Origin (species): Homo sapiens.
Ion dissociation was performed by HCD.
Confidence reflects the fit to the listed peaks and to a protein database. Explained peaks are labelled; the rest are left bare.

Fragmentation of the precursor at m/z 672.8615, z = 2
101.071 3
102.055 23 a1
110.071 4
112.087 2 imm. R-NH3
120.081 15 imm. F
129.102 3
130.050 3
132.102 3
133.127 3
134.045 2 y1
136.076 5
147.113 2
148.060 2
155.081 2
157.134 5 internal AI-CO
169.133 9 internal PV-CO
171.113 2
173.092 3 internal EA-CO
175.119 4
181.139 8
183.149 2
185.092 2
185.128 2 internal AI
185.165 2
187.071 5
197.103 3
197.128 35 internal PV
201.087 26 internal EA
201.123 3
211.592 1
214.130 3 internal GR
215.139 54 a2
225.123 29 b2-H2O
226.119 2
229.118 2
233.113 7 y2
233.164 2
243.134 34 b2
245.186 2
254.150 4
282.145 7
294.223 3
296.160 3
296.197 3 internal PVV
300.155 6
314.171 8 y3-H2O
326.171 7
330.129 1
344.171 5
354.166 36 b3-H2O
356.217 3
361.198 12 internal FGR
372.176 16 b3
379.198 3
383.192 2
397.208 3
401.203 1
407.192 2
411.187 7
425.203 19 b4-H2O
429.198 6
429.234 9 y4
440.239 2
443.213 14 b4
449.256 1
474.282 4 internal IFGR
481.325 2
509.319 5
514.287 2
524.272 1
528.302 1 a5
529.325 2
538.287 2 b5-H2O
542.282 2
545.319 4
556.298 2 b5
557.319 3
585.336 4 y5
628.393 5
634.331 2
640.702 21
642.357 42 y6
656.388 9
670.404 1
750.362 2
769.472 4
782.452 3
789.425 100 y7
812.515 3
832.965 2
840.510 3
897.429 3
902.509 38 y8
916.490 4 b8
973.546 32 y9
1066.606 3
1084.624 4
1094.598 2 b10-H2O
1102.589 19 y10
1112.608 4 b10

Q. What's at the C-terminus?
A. Aspartate (D)

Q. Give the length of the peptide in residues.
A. 12 amino acid residues.

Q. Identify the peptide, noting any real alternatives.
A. ELEAIFGRPVVD - 99%

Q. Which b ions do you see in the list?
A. b2, b3, b4, b5, b8 and b10.

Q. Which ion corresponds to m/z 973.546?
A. The peak at m/z 973.546 is assigned to y9, which represents the last 9 residues (AIFGRPVVD), charge 1+.